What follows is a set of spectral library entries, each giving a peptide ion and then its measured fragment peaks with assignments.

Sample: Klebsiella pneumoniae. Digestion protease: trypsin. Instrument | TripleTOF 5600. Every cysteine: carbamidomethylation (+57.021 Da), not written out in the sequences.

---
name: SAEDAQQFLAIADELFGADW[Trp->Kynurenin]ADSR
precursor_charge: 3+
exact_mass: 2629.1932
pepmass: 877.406
x: [86.095, 102.054, 120.079, 129.064, 131.080, 136.062, 158.088, 159.070, 159.079, 175.120, 177.099, 185.125, 187.067, 205.094, 227.077, 245.075, 245.122, 257.124, 261.157, 262.149, 274.274, 276.133, 288.118, 298.100, 306.108, 315.121, 316.114, 328.155, 332.202, 342.142, 347.106, 359.148, 360.128, 371.207, 372.182, 377.143, 385.135, 387.163, 403.143, 408.160, 429.193, 448.213, 456.174, 474.162, 474.189, 557.253, 567.207, 590.256, 619.277, 621.264, 638.276, 638.294, 638.319, 730.288, 753.300, 753.334, 824.342, 824.380, 881.359, 881.384, 1028.428, 1028.464, 1029.496, 1141.524]
rel: [23, 10, 42, 9, 12, 13, 9, 9, 9, 22, 9, 11, 16, 14, 12, 31, 22, 9, 9, 100, 8, 13, 9, 10, 9, 9, 18, 11, 9, 13, 10, 9, 9, 10, 11, 11, 11, 11, 9, 11, 13, 13, 10, 12, 14, 9, 9, 9, 8, 20, 34, 39, 12, 15, 12, 12, 21, 9, 26, 45, 24, 47, 9, 13]
ion: ["L/I immonium", "E immonium", "F immonium", "int GA", "a2", null, null, null, "b2", "y1", null, null, null, null, null, "int ED", "y2-17", "int QQ", "int FL", "y2", null, "int QF", "b3", "int AED-18", "int DW[Trp->Kynurenin]", null, "int AED", null, null, null, null, null, null, null, null, "int ADW[Trp->Kynurenin]", "b4-18", null, "b4", null, null, "y4", "b5-18", null, "b5", null, null, null, null, "y5-17", null, "y5", null, "b7", null, null, "y7", null, null, "y8", "y9", null, null, "y10"]
Posterior probability: 0.90